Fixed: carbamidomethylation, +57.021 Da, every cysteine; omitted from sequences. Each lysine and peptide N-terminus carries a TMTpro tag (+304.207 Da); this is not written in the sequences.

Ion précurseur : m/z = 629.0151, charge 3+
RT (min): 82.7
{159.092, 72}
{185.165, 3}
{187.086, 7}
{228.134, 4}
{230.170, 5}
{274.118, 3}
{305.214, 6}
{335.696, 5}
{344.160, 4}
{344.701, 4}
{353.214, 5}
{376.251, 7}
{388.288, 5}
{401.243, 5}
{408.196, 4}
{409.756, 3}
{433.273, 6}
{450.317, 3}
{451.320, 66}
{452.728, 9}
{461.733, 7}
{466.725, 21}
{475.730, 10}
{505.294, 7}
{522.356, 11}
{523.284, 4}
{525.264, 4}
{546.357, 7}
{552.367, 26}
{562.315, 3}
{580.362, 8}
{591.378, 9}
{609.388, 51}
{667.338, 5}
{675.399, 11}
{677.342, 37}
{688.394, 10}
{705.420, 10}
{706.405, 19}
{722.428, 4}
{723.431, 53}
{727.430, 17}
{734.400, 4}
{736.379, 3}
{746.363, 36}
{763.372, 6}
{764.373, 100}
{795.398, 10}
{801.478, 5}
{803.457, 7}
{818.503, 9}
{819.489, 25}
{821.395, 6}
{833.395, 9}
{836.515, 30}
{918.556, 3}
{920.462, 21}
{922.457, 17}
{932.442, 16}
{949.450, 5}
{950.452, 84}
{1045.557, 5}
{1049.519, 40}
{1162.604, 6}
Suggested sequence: AEGDSWVLNGTK, probability 0.99
Modifications: only the fixed ones | Molecular formula: C71[13C]14H135N17[15N]4O26 | Calculated mass: 1884.0238 Da | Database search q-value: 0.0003 | Residues whose order the peaks leave open: none
Ions assigned:
{159.092, 72} = W immonium
{185.165, 3} = ?
{187.086, 7} = ?
{228.134, 4} = int(LN)
{230.170, 5} = ?
{274.118, 3} = int(SW)
{305.214, 6} = cleaved tag
{335.696, 5} = ?
{344.160, 4} = ?
{344.701, 4} = ?
{353.214, 5} = y4-18^2+
{376.251, 7} = b1
{388.288, 5} = ?
{401.243, 5} = ?
{408.196, 4} = ?
{409.756, 3} = y5-18^2+
{433.273, 6} = ?
{450.317, 3} = ?
{451.320, 66} = y1
{452.728, 9} = ?
{461.733, 7} = ?
{466.725, 21} = ?
{475.730, 10} = ?
{505.294, 7} = b2
{522.356, 11} = ?
{523.284, 4} = ?
{525.264, 4} = ?
{546.357, 7} = ?
{552.367, 26} = y2
{562.315, 3} = b3
{580.362, 8} = ?
{591.378, 9} = y3-18
{609.388, 51} = y3
{667.338, 5} = ?
{675.399, 11} = ?
{677.342, 37} = b4
{688.394, 10} = ?
{705.420, 10} = y4-18
{706.405, 19} = y4-17
{722.428, 4} = ?
{723.431, 53} = y4
{727.430, 17} = ?
{734.400, 4} = ?
{736.379, 3} = a5
{746.363, 36} = b5-18
{763.372, 6} = ?
{764.373, 100} = b5
{795.398, 10} = ?
{801.478, 5} = ?
{803.457, 7} = ?
{818.503, 9} = y5-18
{819.489, 25} = y5-17
{821.395, 6} = ?
{833.395, 9} = ?
{836.515, 30} = y5
{918.556, 3} = y6-17
{920.462, 21} = ?
{922.457, 17} = a6
{932.442, 16} = b6-18
{949.450, 5} = ?
{950.452, 84} = b6
{1045.557, 5} = ?
{1049.519, 40} = b7
{1162.604, 6} = b8

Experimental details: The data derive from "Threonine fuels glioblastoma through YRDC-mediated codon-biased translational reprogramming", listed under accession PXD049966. Sample organism: Homo sapiens. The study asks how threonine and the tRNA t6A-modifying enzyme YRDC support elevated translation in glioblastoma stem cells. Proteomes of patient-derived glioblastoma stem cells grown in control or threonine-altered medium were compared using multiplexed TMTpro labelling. Experimental condition: strain: GSC456; material: glioblastoma stem cells; health: glioblastoma; fraction: 04. Cleavage enzyme: trypsin. Fragmentation by HCD; spectra measured on Orbitrap Fusion Lumos.